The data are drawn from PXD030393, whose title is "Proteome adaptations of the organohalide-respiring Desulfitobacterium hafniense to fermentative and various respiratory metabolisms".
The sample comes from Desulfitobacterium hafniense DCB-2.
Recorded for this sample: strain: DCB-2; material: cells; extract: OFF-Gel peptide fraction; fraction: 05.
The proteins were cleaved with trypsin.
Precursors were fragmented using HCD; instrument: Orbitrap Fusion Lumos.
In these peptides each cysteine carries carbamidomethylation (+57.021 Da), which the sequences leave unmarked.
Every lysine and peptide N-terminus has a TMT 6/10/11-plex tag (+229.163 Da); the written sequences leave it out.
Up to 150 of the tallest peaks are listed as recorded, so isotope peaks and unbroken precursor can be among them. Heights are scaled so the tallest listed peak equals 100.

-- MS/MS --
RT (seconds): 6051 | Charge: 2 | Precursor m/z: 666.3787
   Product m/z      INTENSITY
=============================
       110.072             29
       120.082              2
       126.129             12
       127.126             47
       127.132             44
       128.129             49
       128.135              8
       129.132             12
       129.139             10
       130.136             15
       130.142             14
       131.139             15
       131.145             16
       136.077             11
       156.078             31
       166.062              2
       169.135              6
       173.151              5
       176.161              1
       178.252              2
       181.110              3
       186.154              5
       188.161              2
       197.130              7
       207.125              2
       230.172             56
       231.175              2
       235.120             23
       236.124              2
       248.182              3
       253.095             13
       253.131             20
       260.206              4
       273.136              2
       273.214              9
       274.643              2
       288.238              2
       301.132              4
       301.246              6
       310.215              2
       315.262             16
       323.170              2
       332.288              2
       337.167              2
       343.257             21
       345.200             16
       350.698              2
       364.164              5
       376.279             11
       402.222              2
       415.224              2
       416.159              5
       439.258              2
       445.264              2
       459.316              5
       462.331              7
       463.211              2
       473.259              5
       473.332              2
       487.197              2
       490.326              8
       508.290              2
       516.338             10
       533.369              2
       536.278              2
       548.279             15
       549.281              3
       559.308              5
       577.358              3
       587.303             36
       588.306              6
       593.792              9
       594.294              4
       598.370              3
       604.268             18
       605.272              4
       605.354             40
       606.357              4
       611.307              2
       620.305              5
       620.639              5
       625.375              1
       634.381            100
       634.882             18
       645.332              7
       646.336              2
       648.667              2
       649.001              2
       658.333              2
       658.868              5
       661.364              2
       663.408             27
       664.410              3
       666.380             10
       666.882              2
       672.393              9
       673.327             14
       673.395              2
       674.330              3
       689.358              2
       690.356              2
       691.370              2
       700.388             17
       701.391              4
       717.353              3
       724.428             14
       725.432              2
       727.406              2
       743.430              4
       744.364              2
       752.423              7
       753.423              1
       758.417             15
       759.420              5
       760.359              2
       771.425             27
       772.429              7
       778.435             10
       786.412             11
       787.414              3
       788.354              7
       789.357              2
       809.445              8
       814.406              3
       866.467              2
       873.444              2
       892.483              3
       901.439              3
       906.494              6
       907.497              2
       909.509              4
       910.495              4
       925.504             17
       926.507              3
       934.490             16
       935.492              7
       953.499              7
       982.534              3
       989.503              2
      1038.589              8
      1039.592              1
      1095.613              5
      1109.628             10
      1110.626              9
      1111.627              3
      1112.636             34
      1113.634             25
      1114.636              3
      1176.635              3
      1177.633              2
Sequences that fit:
  LFDFGM[+15.9949]K (high, 90%)
Chemical formula: C57[13C]8H100N10[15N]2O15S; Monoisotopic mass: 1330.7361 Da; Error: +5.1 ppm; Matched intensity: 48%; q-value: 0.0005; Protein: Glycolate oxidase iron-sulfur subunit (Dhaf_4517, B8FWM0); Residues: 117-123; Stretches of unproven order: none
Fragment assignments:
y(1) 376.279
y(4) 727.406
y(6) 989.503
b(1) 343.257
b(2) 490.326
b(3) 605.354
b(4) 752.423
b(5) 809.445
y(2)-CH4SO 459.316
y(3)-CH4SO 516.338
y(4)-CH4SO 663.408
y(5)-CH4SO 778.435
y(6)-CH4SO 925.504
b(6)-CH4SO 892.483
a(1) 315.262
a(2) 462.331
a(3) 577.358
a(4) 724.428
parent-CH4SO²⁺ 634.381
parent²⁺ 666.380
imm. F 120.082
tag ion 230.172
tag reporter 126.129
tag reporter 127.126
tag reporter 127.132
tag reporter 128.129
tag reporter 128.135
tag reporter 129.132
tag reporter 129.139
tag reporter 130.136
tag reporter 130.142
tag reporter 131.139
tag reporter 131.145
tag ion+i 231.175
b(3)+i 606.357
parent-CH4SO²⁺+i 634.882
y(4)-CH4SO+i 664.410
parent²⁺+i 666.882
a(4)+i 725.432
b(4)+i 753.423
y(6)-CH4SO+i 926.507